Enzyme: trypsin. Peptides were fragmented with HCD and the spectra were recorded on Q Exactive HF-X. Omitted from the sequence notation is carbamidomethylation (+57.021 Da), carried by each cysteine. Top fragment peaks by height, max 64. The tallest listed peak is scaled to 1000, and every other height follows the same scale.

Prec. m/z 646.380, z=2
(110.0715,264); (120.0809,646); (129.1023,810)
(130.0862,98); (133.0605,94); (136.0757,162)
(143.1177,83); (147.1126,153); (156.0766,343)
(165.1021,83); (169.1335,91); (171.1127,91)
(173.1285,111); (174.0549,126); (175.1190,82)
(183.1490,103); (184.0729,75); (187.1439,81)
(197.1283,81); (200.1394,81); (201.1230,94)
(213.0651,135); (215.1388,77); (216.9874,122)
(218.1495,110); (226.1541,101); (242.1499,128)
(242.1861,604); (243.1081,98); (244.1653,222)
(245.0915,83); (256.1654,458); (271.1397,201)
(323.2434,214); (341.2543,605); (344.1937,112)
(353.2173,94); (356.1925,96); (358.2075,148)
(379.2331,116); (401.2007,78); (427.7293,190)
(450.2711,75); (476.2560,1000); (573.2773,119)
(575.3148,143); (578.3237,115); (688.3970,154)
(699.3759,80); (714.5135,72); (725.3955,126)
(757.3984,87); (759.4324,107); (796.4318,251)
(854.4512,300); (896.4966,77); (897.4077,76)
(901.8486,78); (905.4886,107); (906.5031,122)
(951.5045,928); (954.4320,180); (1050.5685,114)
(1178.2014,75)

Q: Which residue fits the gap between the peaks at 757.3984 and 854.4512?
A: Taking the difference yields 97.0528, in agreement with proline (P), residue mass 97.0528.

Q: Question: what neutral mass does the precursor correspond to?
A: Computed: 1290.745 Da. Method: (m/z − 1.00728) × 2.

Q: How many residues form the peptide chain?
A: The peptide is 12 residues long.

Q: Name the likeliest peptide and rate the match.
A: LKVPPAIAQFAH
Posterior probability: 0.99
Next best: nothing close

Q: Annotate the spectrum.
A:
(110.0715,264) imm(H); (120.0809,646) imm(F); (129.1023,810) ?
(130.0862,98) ?; (133.0605,94) ?; (136.0757,162) ?
(143.1177,83) ?; (147.1126,153) ?; (156.0766,343) y1
(165.1021,83) ?; (169.1335,91) int. VP-CO; (171.1127,91) ?
(173.1285,111) ?; (174.0549,126) ?; (175.1190,82) ?
(183.1490,103) ?; (184.0729,75) ?; (187.1439,81) ?
(197.1283,81) int. VP; (200.1394,81) ?; (201.1230,94) ?
(213.0651,135) ?; (215.1388,77) ?; (216.9874,122) ?
(218.1495,110) ?; (226.1541,101) ?; (242.1499,128) ?
(242.1861,604) b2; (243.1081,98) ?; (244.1653,222) ?
(245.0915,83) ?; (256.1654,458) int. AIA; (271.1397,201) ?
(323.2434,214) b3-H2O; (341.2543,605) b3; (344.1937,112) ?
(353.2173,94) int. PAIA; (356.1925,96) ?; (358.2075,148) ?
(379.2331,116) int. PPAI; (401.2007,78) ?; (427.7293,190) y8++
(450.2711,75) int. PPAIA; (476.2560,1000) y9++; (573.2773,119) y5
(575.3148,143) ?; (578.3237,115) ?; (688.3970,154) ?
(699.3759,80) ?; (714.5135,72) ?; (725.3955,126) ?
(757.3984,87) y7; (759.4324,107) ?; (796.4318,251) ?
(854.4512,300) y8; (896.4966,77) ?; (897.4077,76) ?
(901.8486,78) ?; (905.4886,107) ?; (906.5031,122) ?
(951.5045,928) y9; (954.4320,180) ?; (1050.5685,114) y10
(1178.2014,75) ?